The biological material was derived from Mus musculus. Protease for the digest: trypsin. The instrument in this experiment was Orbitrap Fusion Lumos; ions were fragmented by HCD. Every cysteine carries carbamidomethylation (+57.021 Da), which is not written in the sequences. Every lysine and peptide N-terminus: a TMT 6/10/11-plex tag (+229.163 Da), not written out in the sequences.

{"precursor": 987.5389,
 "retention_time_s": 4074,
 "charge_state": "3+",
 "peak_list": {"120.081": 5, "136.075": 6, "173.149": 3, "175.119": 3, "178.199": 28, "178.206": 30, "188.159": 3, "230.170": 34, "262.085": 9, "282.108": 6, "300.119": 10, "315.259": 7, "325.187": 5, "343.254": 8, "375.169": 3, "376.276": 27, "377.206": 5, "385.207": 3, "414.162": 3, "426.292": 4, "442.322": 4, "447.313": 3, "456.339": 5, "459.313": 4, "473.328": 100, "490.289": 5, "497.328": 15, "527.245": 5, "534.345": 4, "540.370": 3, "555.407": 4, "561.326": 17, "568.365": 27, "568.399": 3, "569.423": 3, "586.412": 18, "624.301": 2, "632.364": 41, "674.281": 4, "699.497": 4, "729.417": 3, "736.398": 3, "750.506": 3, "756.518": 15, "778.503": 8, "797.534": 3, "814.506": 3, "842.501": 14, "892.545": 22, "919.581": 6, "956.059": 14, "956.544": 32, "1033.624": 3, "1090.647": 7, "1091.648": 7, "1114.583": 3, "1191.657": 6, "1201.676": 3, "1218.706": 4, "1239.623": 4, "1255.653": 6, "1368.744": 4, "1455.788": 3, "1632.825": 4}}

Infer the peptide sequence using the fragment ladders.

The precursor m/z of 987.5389 at charge 3+ translates to a neutral mass of 2959.595 Da.

y fragments, read from the C-terminus, starting with one water and one proton (19.018):
y1 376.276: +357.258 = K(+229.16)
y2 473.328: +97.052 = P
y3 586.412: +113.084 = L/I
y4 699.497: +113.085 = L/I
y5 756.518: +57.021 = G
y6 919.581: +163.063 = Y
y7 1033.624: +114.043 = N
y8 1090.647: +57.023 = G
y9 1218.706: +128.059 = Q
Difference between MH+ and the last y ion: 1741.90 = residues left unassigned

Reading from the N-terminal end, the b series starts at a proton (1.007):
b1 377.206: +376.199 = M(+15.99) with the terminal +229.16
b2 490.289: +113.083 = L/I
b3 561.326: +71.037 = A
b4 632.364: +71.038 = A
b5 729.417: +97.053 = P
b6 842.501: +113.084 = L/I
b7 956.544: +114.043 = N
b(n) 1255.653: +299.109 = residues left unassigned
b(n) 1368.744: +113.091 = L/I

b 1368.744 plus y 1218.706 differs from the neutral mass plus two protons by 374.16 = residues left unassigned

These singly charged ions give only part of the sequence: M[Oxidation]LAAPLN{299.109}L{374.16}QGNYGLLPK. Leu and Ile weigh the same, so both are written L.

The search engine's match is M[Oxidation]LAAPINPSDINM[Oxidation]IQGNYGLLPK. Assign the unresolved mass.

299.109 Da is PSD, whose residues add up to 299.112.
374.16 Da is NM[Oxidation]I, whose residues add up to 374.162.
Total: 2959.592 Da calculated, 2959.595 Da from the precursor.

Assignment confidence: 99%
Peak annotations: 136.075 (imm(Y)), 230.170 (tag ion), 262.085 (internal NM[Oxidation]), 282.108 (internal PSD-H2O), 300.119 (internal PSD), 325.187 (internal PIN), 375.169 (internal INM[Oxidation]), 376.276 (y1), 377.206 (b1), 414.162 (internal NPSD), 426.292 (b2-CH4SO), 473.328 (y2), 490.289 (b2), 497.328 (b3-CH4SO), 527.245 (internal PSDIN), 561.326 (b3), 568.365 (b4-CH4SO), 568.399 (y3-H2O), 586.412 (y3), 624.301 (internal PINPSD), 632.364 (b4), 674.281 (internal PSDINM[Oxidation]), 699.497 (y4), 729.417 (b5), 756.518 (y5), 778.503 (b6-CH4SO), 814.506 (a6), 842.501 (b6), 892.545 (b7-CH4SO), 919.581 (y6), 956.544 (b7), 1033.624 (y7), 1090.647 (y8), 1091.648 (y8 isotope), 1191.657 (b10-CH4SO), 1201.676 (y9-NH3), 1218.706 (y9), 1255.653 (b10), 1368.744 (b11)